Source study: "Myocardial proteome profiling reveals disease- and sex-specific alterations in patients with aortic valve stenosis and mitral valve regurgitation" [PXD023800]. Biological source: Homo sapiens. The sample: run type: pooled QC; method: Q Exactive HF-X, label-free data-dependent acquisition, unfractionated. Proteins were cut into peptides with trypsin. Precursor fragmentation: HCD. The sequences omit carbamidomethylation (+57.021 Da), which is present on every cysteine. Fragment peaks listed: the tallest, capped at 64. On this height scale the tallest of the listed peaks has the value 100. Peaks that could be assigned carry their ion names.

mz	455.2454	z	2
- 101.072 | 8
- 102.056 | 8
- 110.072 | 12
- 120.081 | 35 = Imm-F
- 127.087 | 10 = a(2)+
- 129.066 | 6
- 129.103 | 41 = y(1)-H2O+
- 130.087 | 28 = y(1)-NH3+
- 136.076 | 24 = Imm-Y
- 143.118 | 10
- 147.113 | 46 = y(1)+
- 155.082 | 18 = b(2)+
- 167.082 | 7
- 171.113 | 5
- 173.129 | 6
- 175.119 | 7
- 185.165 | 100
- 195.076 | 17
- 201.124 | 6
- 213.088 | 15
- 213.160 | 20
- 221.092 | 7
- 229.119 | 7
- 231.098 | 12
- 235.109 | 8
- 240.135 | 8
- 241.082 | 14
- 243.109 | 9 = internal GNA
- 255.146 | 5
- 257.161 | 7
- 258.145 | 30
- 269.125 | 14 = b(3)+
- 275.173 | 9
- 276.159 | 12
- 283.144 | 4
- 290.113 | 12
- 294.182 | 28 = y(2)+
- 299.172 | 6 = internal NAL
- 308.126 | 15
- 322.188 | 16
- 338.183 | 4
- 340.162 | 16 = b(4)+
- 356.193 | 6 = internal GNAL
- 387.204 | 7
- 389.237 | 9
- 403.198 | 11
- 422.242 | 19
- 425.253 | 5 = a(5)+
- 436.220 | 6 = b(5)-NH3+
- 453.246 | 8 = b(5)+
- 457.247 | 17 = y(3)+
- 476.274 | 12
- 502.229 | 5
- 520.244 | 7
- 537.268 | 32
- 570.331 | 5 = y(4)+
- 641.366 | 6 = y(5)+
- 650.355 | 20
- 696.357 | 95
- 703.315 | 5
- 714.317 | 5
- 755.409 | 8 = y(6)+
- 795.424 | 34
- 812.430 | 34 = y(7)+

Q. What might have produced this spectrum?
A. PGNALYFK
Match confidence: very strong

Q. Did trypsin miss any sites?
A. It has none.

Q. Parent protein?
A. Delta-sarcoglycan (SGCD, Q92629), residues 97 to 104.

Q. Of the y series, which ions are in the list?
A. y1, y2, y3, y4, y5, y6 and y7.